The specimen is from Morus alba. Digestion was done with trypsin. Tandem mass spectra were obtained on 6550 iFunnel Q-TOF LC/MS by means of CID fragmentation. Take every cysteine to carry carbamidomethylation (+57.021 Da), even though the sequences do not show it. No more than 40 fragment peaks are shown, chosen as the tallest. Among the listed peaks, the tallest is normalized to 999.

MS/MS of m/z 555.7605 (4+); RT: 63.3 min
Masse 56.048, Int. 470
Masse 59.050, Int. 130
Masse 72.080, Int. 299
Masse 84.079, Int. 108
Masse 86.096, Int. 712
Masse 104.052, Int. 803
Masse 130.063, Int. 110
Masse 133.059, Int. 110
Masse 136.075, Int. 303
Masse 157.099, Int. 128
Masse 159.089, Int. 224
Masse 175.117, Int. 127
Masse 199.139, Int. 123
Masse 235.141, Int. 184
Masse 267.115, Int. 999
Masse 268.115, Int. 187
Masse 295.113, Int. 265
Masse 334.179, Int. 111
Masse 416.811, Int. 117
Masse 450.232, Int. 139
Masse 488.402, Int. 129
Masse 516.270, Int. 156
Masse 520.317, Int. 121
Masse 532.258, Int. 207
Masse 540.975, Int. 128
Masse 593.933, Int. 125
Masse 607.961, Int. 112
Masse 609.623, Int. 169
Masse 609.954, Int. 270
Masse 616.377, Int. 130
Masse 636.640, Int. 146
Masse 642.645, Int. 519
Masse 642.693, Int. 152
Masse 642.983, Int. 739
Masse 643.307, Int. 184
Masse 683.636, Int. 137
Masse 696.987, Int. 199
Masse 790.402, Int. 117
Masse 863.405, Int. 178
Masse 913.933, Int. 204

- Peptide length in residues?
  Residues: 17.

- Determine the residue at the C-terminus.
  Arginine (R)

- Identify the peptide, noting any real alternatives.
  MYVTMDRYENDWDVVKR
Probability: 99%

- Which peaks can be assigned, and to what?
  175.117,y1
616.377,y5
516.270,y8^2+
532.258,y12^3+
863.405,y13^2+
913.933,y14^2+
609.623,y14^3+
642.645,y15^3+
696.987,y16^3+
295.113,b2
450.232,y7-H2O^2+
267.115,a2
72.080,imm. V
104.052,imm. M
136.075,imm. Y
159.089,imm. W
609.954,y14^3+ M+1
642.983,y15^3+ M+1

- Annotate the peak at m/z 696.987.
  mz=696.987; ion=y16^3+; description=the last 16 residues (YVTMDRYENDWDVVKR), charge 3+

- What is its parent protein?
  2,3-bisphosphoglycerate-independent phosphoglycerate mutase (L484_022764, W9SCE4, Morus notabilis), residues 207 to 223.

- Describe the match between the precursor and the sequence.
  Error in ppm: -0.5 (calculated m/z 555.7608).